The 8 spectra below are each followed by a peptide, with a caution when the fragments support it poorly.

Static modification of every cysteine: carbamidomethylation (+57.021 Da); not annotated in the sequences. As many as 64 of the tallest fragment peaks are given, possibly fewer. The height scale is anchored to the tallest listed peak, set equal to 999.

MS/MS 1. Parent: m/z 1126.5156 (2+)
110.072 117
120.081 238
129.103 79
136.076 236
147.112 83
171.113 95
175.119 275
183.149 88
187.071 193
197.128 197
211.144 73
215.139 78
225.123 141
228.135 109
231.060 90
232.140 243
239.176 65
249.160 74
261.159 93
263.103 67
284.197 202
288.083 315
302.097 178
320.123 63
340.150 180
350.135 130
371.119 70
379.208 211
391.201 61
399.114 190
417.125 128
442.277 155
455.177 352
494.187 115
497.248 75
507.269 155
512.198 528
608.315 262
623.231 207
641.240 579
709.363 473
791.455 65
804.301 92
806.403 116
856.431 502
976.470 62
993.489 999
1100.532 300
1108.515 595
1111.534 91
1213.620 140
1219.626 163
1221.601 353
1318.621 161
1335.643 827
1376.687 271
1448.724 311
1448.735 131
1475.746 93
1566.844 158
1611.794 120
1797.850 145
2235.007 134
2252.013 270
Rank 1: EID[-18.0106]DGEYLNLDHFTTQFGR [0.45]; alternatively EIDD[-18.0106]GEYLNLDHFTTQFGR [0.35]; alternatively E[-18.0106]IDDGEYLNLDHFTTQFGR [0.10]
Peak annotations, assuming the first:
993.489  y8
1335.643  y11
1108.515  y9
641.240  b6
512.198  b5
856.431  y7
709.363  y6
1221.601  y10
455.177  b4
1448.724  y12
175.119  y1
2252.013  precursor
608.315  y5
232.140  y2
120.081  imm(F)
136.076  imm(Y)
379.208  y3
623.231  b6-H2O
187.071  internal GE
399.114  internal D[-18.0106]DGE
340.150  b3
302.097  internal DGE
1318.621  y11-NH3
507.269  y4
1797.850  y15
225.123  b2-H2O
350.135  internal GEY
1611.794  y13
110.072  imm(H)
806.403  y13²⁺
494.187  b5-H2O
228.135  internal LN
804.301  b7
215.139  a2
976.470  y8-NH3
391.201  internal YLN

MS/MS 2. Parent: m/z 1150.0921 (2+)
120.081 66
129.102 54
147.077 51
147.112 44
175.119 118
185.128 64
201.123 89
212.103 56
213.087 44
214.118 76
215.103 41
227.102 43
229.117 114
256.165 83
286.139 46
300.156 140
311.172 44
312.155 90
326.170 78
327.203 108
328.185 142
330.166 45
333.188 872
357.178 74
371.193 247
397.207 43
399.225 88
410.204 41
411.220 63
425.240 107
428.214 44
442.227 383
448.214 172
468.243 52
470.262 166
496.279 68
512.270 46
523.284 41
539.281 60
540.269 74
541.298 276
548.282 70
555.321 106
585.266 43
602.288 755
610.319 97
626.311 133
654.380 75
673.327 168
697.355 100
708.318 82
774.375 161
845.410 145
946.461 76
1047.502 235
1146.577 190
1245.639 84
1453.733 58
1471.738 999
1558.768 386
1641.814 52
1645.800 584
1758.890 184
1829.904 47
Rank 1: VDLAAALSSPEVVTTATAPGN[+0.9840]ASR [0.99]
Modified residues: deamidation on N21
Chemical formula: C97H163N27O37
Share of listed intensity explained: 77%
Bond coverage: 19 of 23
Protein's organism: Spodoptera frugiperda
Peak annotations:
1471.738  y15
333.188  y3
602.288  y6
1645.800  y17
1558.768  y16
541.298  b6
371.193  internal DLAA
1047.502  y11
1146.577  y12
1758.890  y18
448.214  y4
673.327  y7
470.262  b5
774.375  y8
845.410  y9
328.185  b3
300.156  internal DLA
175.119  y1
229.117  internal DL
327.203  internal LAAA
425.240  internal PEVV
201.123  internal LS
399.225  b4
1245.639  y13
256.165  internal LAA
326.170  internal PEV
946.461  y10
214.118  internal AAA
654.380  b7
185.128  internal LA
1453.733  y15-H2O
1829.904  y19
585.266  y6-NH3
227.102  internal PE
523.284  b6-H2O
215.103  b2

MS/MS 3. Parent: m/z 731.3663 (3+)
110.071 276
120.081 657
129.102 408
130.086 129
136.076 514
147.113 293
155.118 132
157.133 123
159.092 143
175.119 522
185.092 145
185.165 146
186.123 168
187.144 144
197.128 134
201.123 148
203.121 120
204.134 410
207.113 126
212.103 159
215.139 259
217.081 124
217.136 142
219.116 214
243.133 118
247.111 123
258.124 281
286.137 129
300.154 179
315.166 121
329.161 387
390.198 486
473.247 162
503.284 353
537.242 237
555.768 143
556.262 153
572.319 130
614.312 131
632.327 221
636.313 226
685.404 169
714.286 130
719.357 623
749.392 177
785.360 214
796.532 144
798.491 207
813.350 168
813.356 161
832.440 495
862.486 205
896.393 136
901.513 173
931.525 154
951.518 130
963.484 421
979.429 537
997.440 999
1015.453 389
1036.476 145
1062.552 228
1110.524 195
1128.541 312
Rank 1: M[+15.9949]VSEHNVTTIVMLSELGEGK selected as M+2 [0.99]
Modified residues: oxidation on M1
Chemical formula: C92H156N24O33S2
Share of listed intensity explained: 57%
Bond coverage: 13 of 19
Peak annotations:
997.440  b9-H2O
719.357  y7
832.440  y8
390.198  y4
963.484  y9
204.134  y2
129.102  y1-H2O
1015.453  b9
503.284  y5
1128.541  b10
147.113  y1
110.071  imm(H)
215.139  internal TI
1062.552  y10
632.327  y6
219.116  a2
785.360  a7
1110.524  b10-H2O
300.154  internal ELG
186.123  y2-H2O
813.356  b7
556.262  b10-NH3²⁺
201.123  internal VT
187.144  internal TI-CO
555.768  b10-H2O²⁺
896.393  b8-H2O
197.128  internal TI-H2O
614.312  b11²⁺
714.286  b6
130.086  y1-NH3
217.081  internal SE
247.111  b2
315.166  y3-H2O
243.133  internal EL

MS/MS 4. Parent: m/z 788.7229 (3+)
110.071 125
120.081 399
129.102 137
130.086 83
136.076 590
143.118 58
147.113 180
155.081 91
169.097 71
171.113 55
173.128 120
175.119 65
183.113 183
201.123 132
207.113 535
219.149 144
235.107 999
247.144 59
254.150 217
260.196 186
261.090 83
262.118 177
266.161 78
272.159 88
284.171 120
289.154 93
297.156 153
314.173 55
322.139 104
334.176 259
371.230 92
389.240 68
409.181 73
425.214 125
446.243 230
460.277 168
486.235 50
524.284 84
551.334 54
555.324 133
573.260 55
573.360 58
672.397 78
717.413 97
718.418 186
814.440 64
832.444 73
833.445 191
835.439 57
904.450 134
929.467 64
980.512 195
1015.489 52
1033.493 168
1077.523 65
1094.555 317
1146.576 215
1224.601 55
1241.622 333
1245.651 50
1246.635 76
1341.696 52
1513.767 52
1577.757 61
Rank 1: ISAYMEPAQQVIESFN[+0.9840]GTIHK [0.95]
Modified residues: deamidation on N16
Chemical formula: C105H162N26O34S
Share of listed intensity explained: 39%
Bond coverage: 9 of 20
Protein's organism: Spodoptera frugiperda
Peak annotations:
136.076  imm(Y)
120.081  imm(F)
254.150  b3-H2O
1146.576  y10
183.113  b2-H2O
147.113  y1
1033.493  y9
297.156  internal PAQ
129.102  y1-H2O
904.450  y8
555.324  y5
201.123  b2
425.214  internal PAQQ
110.071  imm(H)
284.171  y2
173.128  a2
322.139  internal SAY
272.159  b3
524.284  internal PAQQV
130.086  y1-NH3
266.161  y2-H2O
1015.489  y9-H2O
1245.651  y11

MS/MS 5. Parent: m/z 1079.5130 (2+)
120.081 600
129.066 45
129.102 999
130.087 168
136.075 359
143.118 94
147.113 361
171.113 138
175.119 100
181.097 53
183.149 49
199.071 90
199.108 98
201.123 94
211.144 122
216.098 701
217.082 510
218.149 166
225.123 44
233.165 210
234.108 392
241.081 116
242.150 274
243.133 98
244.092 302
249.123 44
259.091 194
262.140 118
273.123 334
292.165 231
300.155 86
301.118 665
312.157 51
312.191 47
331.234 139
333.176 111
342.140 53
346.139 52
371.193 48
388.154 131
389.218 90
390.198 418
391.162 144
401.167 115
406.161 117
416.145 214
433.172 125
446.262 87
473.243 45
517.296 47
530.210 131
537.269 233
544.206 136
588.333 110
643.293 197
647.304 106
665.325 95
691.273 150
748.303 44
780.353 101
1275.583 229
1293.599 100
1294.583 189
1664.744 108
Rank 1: YKPTSDELSANSIEEFIQS [0.80]; alternatively another sequence or form [0.20]
Peak annotations:
216.098  y2-H2O
120.081  imm(F)
217.082  y2-NH3
234.108  y2
136.075  imm(Y)
292.165  b2
1275.583  b12-H2O
643.293  internal PTSDEL
530.210  internal PTSDE
406.161  internal EEF
401.167  internal PTSD
1664.744  b15
647.304  b12²⁺
1293.599  b12
389.218  b3
473.243  b4-NH3

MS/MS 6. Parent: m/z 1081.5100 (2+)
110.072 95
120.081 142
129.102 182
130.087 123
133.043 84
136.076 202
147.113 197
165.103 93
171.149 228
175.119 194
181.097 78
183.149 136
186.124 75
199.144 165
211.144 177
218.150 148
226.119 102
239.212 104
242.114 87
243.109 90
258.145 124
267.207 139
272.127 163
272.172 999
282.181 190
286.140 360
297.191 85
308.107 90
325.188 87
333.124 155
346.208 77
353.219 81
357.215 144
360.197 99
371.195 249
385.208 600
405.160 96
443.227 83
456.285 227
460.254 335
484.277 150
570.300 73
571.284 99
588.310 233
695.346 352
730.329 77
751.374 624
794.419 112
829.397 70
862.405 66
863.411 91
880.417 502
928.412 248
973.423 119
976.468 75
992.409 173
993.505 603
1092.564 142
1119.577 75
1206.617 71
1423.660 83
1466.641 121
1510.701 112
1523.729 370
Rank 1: TCAYAAPCFPIDVPPNDPR selected as M+1 [0.65]; alternatively another sequence or form [0.35]
Peak annotations:
272.172  y2
1523.729  y13
695.346  y6
136.076  imm(Y)
175.119  y1
333.124  b3
120.081  imm(F)
1466.641  b13
794.419  y7
405.160  internal PCF
133.043  imm(C(cam))
1119.577  y10

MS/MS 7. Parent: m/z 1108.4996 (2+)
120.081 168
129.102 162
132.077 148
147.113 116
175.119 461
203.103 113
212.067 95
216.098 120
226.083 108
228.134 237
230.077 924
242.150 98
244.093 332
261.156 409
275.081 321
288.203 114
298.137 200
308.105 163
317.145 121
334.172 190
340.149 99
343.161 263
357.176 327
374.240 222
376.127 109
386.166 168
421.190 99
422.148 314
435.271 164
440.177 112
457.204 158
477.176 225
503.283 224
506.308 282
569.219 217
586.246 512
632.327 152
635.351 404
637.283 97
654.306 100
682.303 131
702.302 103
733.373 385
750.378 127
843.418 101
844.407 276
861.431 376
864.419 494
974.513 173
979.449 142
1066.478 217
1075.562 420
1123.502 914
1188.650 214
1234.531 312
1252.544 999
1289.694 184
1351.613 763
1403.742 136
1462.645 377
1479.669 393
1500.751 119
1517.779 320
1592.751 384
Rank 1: TTNCFLQVEGSDNDEAFLR [0.99]
Modified residues: only the fixed ones
Chemical formula: C93H142N26O35S
Share of listed intensity explained: 58%
Bond coverage: 17 of 18
Termini: one end was not made by the enzyme
Peak annotations:
1252.544  y11
230.077  internal DN
1123.502  y10
1351.613  y12
864.419  y7
175.119  y1
635.351  y5
1479.669  y13
1592.751  y14
1462.645  y13-NH3
357.176  internal QVE
275.081  internal NC
422.148  internal NCF
1234.531  y11-H2O
506.308  y4
228.134  internal QV
477.176  b4
1066.478  y9
120.081  imm(F)
435.271  y3
308.105  internal CF
979.449  y8
750.378  y6
317.145  b3
216.098  internal TN
288.203  y2
203.103  b2
376.127  internal TNC
421.190  internal CFL
242.150  internal LQ

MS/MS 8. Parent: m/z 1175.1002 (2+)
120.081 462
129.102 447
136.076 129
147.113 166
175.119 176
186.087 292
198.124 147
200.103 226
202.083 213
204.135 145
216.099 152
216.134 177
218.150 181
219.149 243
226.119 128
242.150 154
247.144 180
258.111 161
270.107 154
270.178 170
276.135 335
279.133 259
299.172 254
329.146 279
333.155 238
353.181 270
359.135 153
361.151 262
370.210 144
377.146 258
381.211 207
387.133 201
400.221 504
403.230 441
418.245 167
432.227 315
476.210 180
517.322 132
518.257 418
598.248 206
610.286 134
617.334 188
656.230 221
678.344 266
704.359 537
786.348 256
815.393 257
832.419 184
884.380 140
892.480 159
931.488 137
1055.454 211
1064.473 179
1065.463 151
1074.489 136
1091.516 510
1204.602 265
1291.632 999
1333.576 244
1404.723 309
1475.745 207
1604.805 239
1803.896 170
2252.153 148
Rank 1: VFQGLAQEAISLCVQSVDNAAK selected as M+1 [0.99]
Modified residues: only the fixed ones
Chemical formula: C101H166N28O34S
Share of listed intensity explained: 59%
Bond coverage: 17 of 21
Peak annotations:
1291.632  y12
704.359  y7
1091.516  y10
120.081  imm(F)
129.102  y1-H2O
403.230  y4
518.257  y5
276.135  internal FQ
432.227  b4
1404.723  y13
186.087  internal QG
329.146  internal AQE
1204.602  y11
815.393  y8-NH3
299.172  internal QGL
219.149  a2
1604.805  y15
333.155  internal FQG
200.103  internal AQ
1475.745  y14
617.334  y6
832.419  y8
218.150  y2
247.144  b2
1803.896  y17
147.113  y1
258.111  internal QE
242.150  internal GLA
216.099  internal QS
370.210  internal QGLA
931.488  y9
1074.489  y10-NH3

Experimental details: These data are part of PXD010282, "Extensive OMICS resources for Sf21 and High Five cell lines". The study covers Spodoptera frugiperda and Trichoplusia ni. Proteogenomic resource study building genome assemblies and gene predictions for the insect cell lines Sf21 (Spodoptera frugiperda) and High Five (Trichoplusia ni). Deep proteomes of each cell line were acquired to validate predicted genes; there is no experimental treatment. The proteins underwent trypsin digestion. The peak lists were processed by MaxQuant, which moves fragments of known charge to their 1+ m/z.